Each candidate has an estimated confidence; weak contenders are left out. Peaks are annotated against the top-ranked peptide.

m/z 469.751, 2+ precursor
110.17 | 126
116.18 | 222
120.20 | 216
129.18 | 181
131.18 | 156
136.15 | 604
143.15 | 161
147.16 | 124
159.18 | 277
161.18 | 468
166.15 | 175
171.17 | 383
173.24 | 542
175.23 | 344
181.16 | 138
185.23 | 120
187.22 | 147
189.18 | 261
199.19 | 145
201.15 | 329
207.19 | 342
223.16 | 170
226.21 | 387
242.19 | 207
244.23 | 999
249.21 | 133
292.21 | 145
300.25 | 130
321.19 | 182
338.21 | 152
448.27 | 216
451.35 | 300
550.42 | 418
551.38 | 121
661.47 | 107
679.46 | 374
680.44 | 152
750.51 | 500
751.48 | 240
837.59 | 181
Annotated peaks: [(175.23, "y1"), (338.21, "y2"), (451.35, "y3"), (550.42, "y4"), (679.46, "y5"), (750.51, "y6"), (837.59, "y7"), (189.18, "b2"), (321.19, "y2-NH3"), (661.47, "y5-H2O"), (171.17, "b2-H2O"), (242.19, "b3-H2O"), (161.18, "a2"), (136.15, "immonium Y"), (551.38, "y4 M+1"), (680.44, "y5 M+1"), (751.48, "y6 M+1")]
Call: TSAEVLYR
Match probability: 99%
Runners-up: none close
PTMs: none
Explained intensity: 47%
Bonds covered: 7 of 7
Source protein: Translocon-associated protein subunit beta (551559, A0A7M7TFQ3)
Protein positions: 111-118
Organism: Apis mellifera
Termini: one end was not made by the enzyme
Residues whose order the peaks leave open: none

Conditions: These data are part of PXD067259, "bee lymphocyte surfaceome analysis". Organism: Apis mellifera. Sample conditions: material: hemocytes; extract: cell-surface tryptic shaving peptides. enzyme=trypsin. Fragmentation: HCD; instrument: Orbitrap Exploris 240. MS2 resolution: low (0.5 m/z tolerance).